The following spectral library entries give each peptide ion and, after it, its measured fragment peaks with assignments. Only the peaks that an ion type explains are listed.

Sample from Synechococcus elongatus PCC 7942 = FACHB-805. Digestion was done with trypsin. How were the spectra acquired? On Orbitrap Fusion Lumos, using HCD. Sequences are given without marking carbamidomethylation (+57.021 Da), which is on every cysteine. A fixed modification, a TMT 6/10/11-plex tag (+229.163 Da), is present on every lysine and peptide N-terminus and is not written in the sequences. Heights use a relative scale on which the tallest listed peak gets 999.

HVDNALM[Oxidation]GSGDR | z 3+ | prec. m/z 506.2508
110.071 138 imm(H)
112.087 51 imm(R-NH3)
158.093 70 y(1)-NH3
175.119 313 y(1)
184.118 44 b(1) 2+
230.170 143 intact tag
291.166 427 b(3) 2+
330.141 50 y(3)-NH3
339.234 59 a(1)
339.674 196 b(4)-NH3 2+
347.168 73 y(3)
348.188 999 b(4) 2+
367.229 426 b(1)
383.706 347 b(5) 2+
434.200 92 y(4)
466.298 113 b(2)
474.193 46 y(5)-NH3
491.221 618 y(5)
574.258 667 y(6)-CH4SO
581.325 244 b(3)
638.257 359 y(6)
687.343 196 y(7)-CH4SO
695.368 348 b(4)
738.410 151 a(5)
751.340 57 y(7)
766.405 360 b(5)
879.490 41 b(6)
Est. probability: 99%

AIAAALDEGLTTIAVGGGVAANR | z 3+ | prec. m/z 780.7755
175.119 177 y(1)
187.144 92 internal LT-CO
215.139 87 internal LT
229.119 128 internal LD
245.077 196 internal DE
272.136 66 y(2)-NH3
300.156 85 internal ALD
301.208 71 b(1)
302.099 193 internal DEG
360.199 67 y(3)
414.292 98 b(2)
431.237 97 y(4)
485.329 168 b(3)
492.782 139 y(11) 2+
556.366 331 b(4)
587.326 82 y(6)
627.403 741 b(5)
644.348 280 y(7)
669.878 121 y(15)-H2O 2+
701.370 999 y(8)
740.487 440 b(6)
800.438 563 y(9)
855.514 398 b(7)
871.475 858 y(10)
984.558 480 b(8)
1041.579 696 b(9)
1085.607 229 y(12)
1154.662 136 b(10)
1186.655 170 y(13)
Est. probability: 99%

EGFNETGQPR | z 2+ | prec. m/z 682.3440
158.093 147 y(1)-NH3
175.119 164 y(1)
230.171 999 intact tag
255.146 434 y(2)-NH3
272.172 152 y(2)
331.218 182 a(1)
359.213 267 b(1)
416.235 140 b(2)
558.300 158 y(5)
563.304 85 b(3)
673.834 94 precursor-NH3 2+
677.346 114 b(4)
806.389 173 b(5)
964.458 128 b(7)
1005.474 195 y(9)
1092.516 159 b(8)
Est. probability: 99%

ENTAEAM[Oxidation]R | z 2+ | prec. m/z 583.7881
112.087 16 imm(R-NH3)
158.092 28 y(1)-NH3
175.119 84 y(1)
230.171 45 intact tag
329.193 43 y(3)-CH4SO
331.218 23 a(1)
359.213 30 b(1)
445.261 12 a(2)
473.257 15 b(2)
529.273 15 y(5)-CH4SO
551.788 999 precursor-CH4SO 2+
574.305 31 b(3)
617.346 11 a(4)
645.341 43 b(4)
744.364 29 y(7)-CH4SO
746.388 27 a(5)
774.383 91 b(5)
817.429 11 a(6)
845.420 50 b(6)
928.466 12 b(7)-CH4SO
Est. probability: 99%